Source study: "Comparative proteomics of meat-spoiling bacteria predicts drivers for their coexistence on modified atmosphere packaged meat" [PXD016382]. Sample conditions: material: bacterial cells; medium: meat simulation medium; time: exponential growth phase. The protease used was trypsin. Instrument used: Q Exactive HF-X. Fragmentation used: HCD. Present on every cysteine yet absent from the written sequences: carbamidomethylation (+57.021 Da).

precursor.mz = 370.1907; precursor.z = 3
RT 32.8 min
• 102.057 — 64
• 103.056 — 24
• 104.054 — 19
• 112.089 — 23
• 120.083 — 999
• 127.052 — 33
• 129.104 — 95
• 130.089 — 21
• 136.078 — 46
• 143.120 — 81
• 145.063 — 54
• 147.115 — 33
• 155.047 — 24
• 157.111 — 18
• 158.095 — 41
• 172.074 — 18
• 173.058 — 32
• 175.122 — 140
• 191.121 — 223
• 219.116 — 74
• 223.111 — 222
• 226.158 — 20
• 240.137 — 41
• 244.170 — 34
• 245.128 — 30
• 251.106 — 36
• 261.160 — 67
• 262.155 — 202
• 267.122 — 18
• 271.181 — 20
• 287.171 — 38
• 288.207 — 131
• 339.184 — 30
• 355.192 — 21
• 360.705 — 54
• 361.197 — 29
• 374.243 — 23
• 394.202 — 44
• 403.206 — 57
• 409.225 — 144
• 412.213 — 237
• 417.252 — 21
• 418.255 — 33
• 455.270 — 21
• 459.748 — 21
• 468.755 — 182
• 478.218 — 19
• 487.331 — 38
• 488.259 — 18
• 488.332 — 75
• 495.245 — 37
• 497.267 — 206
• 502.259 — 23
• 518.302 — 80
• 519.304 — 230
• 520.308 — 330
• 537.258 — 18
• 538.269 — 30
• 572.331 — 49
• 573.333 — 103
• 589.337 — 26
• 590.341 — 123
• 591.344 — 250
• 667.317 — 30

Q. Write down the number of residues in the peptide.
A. Length: 9 residues.

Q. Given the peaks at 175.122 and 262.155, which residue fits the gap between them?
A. Measured gap 87.033 versus residue mass 87.032: a match to serine (S).

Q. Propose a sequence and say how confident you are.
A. DGIREEFSR (0.99)

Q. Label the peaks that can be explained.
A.
m/z 102.057: immonium E
m/z 112.089: immonium R-NH3
m/z 120.083: immonium F
m/z 145.063: a2
m/z 155.047: b2-H2O
m/z 157.111: y1-H2O
m/z 158.095: y1-NH3
m/z 173.058: b2
m/z 175.122: y1
m/z 245.128: y2-NH3
m/z 262.155: y2
m/z 403.206: y6-H2O++
m/z 409.225: y3
m/z 412.213: y6++
m/z 459.748: y7-H2O++
m/z 468.755: y7++
m/z 488.259: y8-H2O++
m/z 497.267: y8++
m/z 538.269: y4
m/z 667.317: y5